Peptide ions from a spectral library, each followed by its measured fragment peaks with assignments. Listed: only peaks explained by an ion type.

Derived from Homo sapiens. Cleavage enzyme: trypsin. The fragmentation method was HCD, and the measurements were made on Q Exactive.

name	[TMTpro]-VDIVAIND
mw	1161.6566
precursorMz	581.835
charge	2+
       m/z     Height Annotation
   157.133        117 internal AI-CO
   185.128         42 internal AI
   228.134         73 internal IN
   230.077         23     y2-H2O
   231.061        186     y2-NH3
   248.087        162         y2
   305.214         78 cleaved tag
   344.144         17     y3-NH3
   376.287         57         a1
   404.282        146         b1
   519.309        945         b2
   604.398        106         a3
   626.346         25     y6-H2O
   632.393        999         b3
   703.466         71         a4
   731.461        505         b4
   774.502         19         a5
   802.498        317         b5
ID confidence: confident

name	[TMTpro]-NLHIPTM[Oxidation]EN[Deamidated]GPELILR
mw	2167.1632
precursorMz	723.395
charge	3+
       m/z     Height Annotation
   110.071        999 immonium H
   171.113         94 internal PT-CO
   175.119        162         y1
   181.097         38 internal PT-H2O
   199.107         73 internal PT
   227.102         46 internal PE
   249.090         38 internal TM[Oxidation]
   271.176         30     y2-NH3
   284.124         45 internal GPE
   288.202         61         y2
   305.213         40 cleaved tag
   328.131         33 internal PTM[Oxidation]-H2O
   335.203        156       b3++
   340.186         42 internal PEL
   346.142         28 internal PTM[Oxidation]
   397.208         41 internal GPEL
   401.287         43         y3
   419.257        464         b1
   504.346        219         a2
   514.370        109         y4
   532.341        887         b2
   641.404        237         a3
   669.399        481         b3
   740.464         81         y6
   754.489         49         a4
   780.461         36     y7-NH3
   782.483         75         b4
   797.487        815         y7
   894.504         36     y8-H2O
   895.495         30     y8-NH3
   912.513        186         y8
  1023.547         32     y9-H2O
  1041.556         93         y9
  1124.593         70  y10-CH4SO
  1225.639         51  y11-CH4SO
  1322.693        118  y12-CH4SO
ID confidence: confident

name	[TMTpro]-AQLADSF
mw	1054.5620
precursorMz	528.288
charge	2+
       m/z     Height Annotation
   101.071         49 immonium Q
   120.081        504 immonium F
   157.134         24 internal LA-CO
   159.076         16 internal AD-CO
   166.086        435         y1
   175.071         95 internal DS-CO
   185.056         13 internal DS-H2O
   185.128         32 internal LA
   187.071         47 internal AD
   203.066         76 internal DS
   235.107         58     y2-H2O
   253.118        170         y2
   256.093         11 internal ADS-H2O
   274.103         15 internal ADS
   300.155         21 internal LAD
   305.214         64 cleaved tag
   348.256         71         a1
   350.134         42     y3-H2O
   376.251        414         b1
   476.315         93         a2
   487.281         12     b2-NH3
   504.309        999         b2
   589.398         98         a3
   600.367         36     b3-NH3
   617.393        374         b3
   660.435         15         a4
   671.399         23     b4-NH3
   688.430         53         b4
   803.456         91         b5
   872.473         12     b6-H2O
ID confidence: confident

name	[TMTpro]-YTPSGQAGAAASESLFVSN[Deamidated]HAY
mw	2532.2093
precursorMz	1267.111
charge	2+
       m/z     Height Annotation
   110.072        697 immonium H
   120.081        127 immonium F
   181.109        101 internal HA-CO
   209.104        341 internal HA
   225.098        404 internal N[Deamidated]H-CO
   253.093        227 internal N[Deamidated]H
   305.215        204 cleaved tag
   322.115        252 internal SN[Deamidated]H-H2O
   324.130        172 internal N[Deamidated]HA
   340.126        458 internal SN[Deamidated]H
   370.173        156 internal PSGQ
   390.178        407         y3
   411.163        314 internal SN[Deamidated]HA
   439.194        113 internal VSN[Deamidated]H
   440.284        356         a1
   441.211         80 internal PSGQA
   468.278        925         b1
   487.193        100     y4-H2O
   498.231         78 internal PSGQAG
   505.206        186         y4
   541.332        142         a2
   551.316         93     b2-H2O
   569.330        999         b2
   574.225        129     y5-H2O
   592.237        325         y5
   691.306        126         y6
   753.412        176         b4
   810.433        131         b5
   838.374         97         y7
   910.496         93         a6
   938.492        360         b6
  1009.529        269         b7
  1066.551        171         b8
  1137.588        285         b9
  1208.625        244        b10
  1279.662        148        b11
ID confidence: confident

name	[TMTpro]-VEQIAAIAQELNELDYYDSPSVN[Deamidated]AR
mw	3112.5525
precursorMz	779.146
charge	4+
       m/z     Height Annotation
   101.071        133 immonium Q
   102.055        168 immonium E
   136.076        894 immonium Y
   175.119        241         y1
   244.093        157 internal NE
   246.156        999         y2
   361.183        260         y3
   404.283        414         b1
   533.326        280         b2
   547.281        148         y5
   644.335        225         y6
   661.383        846         b3
   731.368        379         y7
   774.466        151         b4
   845.506        306         b5
   846.394        223         y8
   916.543        593         b6
  1009.456        186         y9
  1029.633        218         b7
ID confidence: confident